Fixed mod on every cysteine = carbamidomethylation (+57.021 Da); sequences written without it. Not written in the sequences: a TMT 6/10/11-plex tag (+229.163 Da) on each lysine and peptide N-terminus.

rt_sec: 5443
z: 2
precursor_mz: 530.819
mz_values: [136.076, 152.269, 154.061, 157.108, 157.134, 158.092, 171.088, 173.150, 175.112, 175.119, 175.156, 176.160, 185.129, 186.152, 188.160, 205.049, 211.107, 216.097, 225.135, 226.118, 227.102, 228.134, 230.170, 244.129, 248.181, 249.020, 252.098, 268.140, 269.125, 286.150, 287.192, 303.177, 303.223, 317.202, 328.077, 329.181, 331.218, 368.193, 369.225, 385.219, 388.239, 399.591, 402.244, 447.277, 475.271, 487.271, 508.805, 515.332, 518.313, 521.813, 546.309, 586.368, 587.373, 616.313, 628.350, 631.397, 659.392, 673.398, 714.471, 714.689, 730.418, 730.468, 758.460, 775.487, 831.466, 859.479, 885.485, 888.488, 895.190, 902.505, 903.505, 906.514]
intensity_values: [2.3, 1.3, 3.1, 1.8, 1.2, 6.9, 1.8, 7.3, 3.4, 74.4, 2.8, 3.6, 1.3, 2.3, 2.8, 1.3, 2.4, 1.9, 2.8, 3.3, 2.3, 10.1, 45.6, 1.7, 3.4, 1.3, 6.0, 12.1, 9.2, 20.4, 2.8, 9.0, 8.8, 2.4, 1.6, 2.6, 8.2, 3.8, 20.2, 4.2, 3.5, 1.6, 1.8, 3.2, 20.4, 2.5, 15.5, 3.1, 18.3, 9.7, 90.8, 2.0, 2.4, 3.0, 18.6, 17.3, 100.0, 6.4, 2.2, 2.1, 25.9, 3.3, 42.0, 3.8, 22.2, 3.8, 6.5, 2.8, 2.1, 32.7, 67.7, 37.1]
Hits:
  TGSALVQR | very high, 99%
PTMs: only the fixed ones
Formula: C42[13C]4H82N13[15N]O14
Calculated mass: 1059.6239 Da
Share of listed intensity explained: 62%
Cleavages seen: 7 of 7
Source protein: Protein PML (PML, P29590)
Position in protein: 328-335
Taxon: Homo sapiens
Observed mass: 1059.623 Da
Assigned peaks:
mz,ion
157.108,y1-H2O+
157.134,int(AL-CO)
158.092,y1-NH3+
175.119,y1+
185.129,int(AL)
216.097,int(GSA)
228.134,int(VQ)
230.170,intact tag
286.150,y2-NH3+
303.177,y2+
303.223,a1+
329.181,int(GSAL)
331.218,b1+
385.219,y3-NH3+
388.239,b2+
402.244,y3+
447.277,a3+
475.271,b3+
515.332,y4+
518.313,a4+
521.813,prec-H2O++
546.309,b4+
586.368,y5+
631.397,a5+
659.392,b5+
673.398,y6+
730.418,y7+
730.468,a6+
758.460,b6+

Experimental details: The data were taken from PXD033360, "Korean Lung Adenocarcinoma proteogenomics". Source organism: Homo sapiens. Cryo-pulverized tissue lysed in 8 M urea, reduced, alkylated, LysC/trypsin digested, TMT 10-plex labelled, high-pH reversed-phase fractionated (24 fractions), nanoLC C18 50 cm, 180 min gradient, Q Exactive DDA HCD. Conditions of this sample: material: lung tissue; clinical group: never-smoker lung adenocarcinoma without EGFR or ALK alteration; extract: tryptic peptides, high-pH reversed-phase fraction, global proteome; fraction: 15. Protease for the digest: trypsin. Instrument used: Q Exactive. Fragmentation used: HCD.